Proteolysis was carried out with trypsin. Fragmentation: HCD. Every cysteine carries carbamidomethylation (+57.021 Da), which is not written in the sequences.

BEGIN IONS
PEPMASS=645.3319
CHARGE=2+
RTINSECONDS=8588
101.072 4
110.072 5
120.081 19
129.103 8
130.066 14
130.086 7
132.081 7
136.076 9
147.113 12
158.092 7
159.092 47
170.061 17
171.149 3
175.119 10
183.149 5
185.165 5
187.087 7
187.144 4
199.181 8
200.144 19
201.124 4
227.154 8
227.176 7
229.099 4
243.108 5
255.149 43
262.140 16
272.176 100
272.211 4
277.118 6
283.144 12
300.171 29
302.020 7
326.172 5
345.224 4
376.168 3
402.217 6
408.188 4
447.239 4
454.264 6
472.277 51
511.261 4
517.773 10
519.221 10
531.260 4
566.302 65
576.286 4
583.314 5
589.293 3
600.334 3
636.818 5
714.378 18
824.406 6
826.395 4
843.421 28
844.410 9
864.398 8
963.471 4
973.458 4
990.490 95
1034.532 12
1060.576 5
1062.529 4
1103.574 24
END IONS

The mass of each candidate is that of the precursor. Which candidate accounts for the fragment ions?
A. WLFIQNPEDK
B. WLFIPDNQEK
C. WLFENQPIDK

C: WLFENQPIDK. For the b and y ions, the match counts are 7 for A, 6 for B and 11 for C.

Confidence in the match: 99%
Peak identities:
147.11  y1
262.14  y2
472.28  y4
600.33  y5
714.38  y6
843.42  y7
990.49  y8
1103.57  y9
300.17  b2
447.24  b3
576.29  b4
129.10  y1-H2O
130.09  y1-NH3
454.26  y4-H2O
583.31  y5-NH3
826.40  y7-NH3
973.46  y8-NH3
272.18  a2
636.82  parent-NH3++
243.11  internal-NQ
277.12  internal-FE
326.17  internal-PID
519.22  internal-FENQ
101.07  imm(Q)
120.08  imm(F)
159.09  imm(W)